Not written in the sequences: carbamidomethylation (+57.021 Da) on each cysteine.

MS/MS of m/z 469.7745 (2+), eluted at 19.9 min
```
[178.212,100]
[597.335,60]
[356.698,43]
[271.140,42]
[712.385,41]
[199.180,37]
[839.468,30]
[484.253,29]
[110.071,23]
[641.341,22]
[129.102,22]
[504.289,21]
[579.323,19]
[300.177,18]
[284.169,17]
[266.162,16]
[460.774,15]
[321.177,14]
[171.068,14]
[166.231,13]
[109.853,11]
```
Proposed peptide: VK[GG]LAEHK (prob. 99%)
Modified residues: a diglycine remnant of ubiquitin on K2
Elemental formula: C41H71N13O12
Backbone bonds with an ion: 4 of 6
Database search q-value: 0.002
Organism: Homo sapiens
Precursor neutral mass: 937.534 Da
Residues whose order the peaks leave open: A4-E5, H6-K7
Marked peaks:
```
[178.212,100] = unknown
[597.335,60] = y5
[356.698,43] = unknown
[271.140,42] = unknown
[712.385,41] = unknown
[199.180,37] = unknown
[839.468,30] = y6
[484.253,29] = y4
[110.071,23] = imm(H)
[641.341,22] = unknown
[129.102,22] = y1-H2O
[504.289,21] = unknown
[579.323,19] = y5-H2O
[300.177,18] = unknown
[284.169,17] = y2
[266.162,16] = y2-H2O
[460.774,15] = precursor-H2O^2
[321.177,14] = unknown
[171.068,14] = unknown
[166.231,13] = unknown
[109.853,11] = unknown
```

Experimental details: The biological source of the sample is Homo sapiens. Sample details: strain: HEK293T; material: cells; genotype: mysterin wild type overexpression; extract: K-ε-GG ubiquitin remnant peptide enrichment. Enzyme: trypsin. Peptides were fragmented with HCD and the spectra were recorded on Orbitrap Fusion Lumos.